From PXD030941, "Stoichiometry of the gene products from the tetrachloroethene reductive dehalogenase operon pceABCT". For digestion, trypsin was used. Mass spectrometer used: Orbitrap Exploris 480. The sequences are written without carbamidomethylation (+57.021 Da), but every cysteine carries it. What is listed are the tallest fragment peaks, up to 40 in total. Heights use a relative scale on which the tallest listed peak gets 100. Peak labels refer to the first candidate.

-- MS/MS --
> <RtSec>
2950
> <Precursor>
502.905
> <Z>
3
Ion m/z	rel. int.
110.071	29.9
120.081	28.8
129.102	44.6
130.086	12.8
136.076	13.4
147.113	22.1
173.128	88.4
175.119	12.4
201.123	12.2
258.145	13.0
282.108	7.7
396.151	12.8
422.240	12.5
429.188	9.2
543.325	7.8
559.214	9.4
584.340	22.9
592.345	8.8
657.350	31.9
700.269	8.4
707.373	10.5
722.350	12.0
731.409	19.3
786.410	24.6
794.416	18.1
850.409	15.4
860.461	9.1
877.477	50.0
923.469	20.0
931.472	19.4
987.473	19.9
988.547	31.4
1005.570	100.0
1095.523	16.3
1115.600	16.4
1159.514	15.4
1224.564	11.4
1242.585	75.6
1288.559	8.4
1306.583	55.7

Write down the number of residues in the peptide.
Peptide length = 13 residues.

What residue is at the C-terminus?
Arginine (R).

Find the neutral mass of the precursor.
Result 1505.693 Da; calc: (m/z − 1.00728) × 3.

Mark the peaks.
175.119 is y1 +R | 722.350 is y6 | 850.409 is y7 +Q | 987.473 is y8 +H | 1159.514 is y10 +GD | 1306.583 is y11 +F | 201.123 is b2 +SI | 543.325 is y5-CH4SO | 786.410 is y7-CH4SO | 923.469 is y8-CH4SO | 1095.523 is y10-CH4SO | 1242.585 is y11-CH4SO | 173.128 is a2 | 110.071 is immonium H | 120.081 is immonium F

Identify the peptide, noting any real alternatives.
SIFGDHQDVM(+15.99)SVR
Assignment confidence: very strong, 99%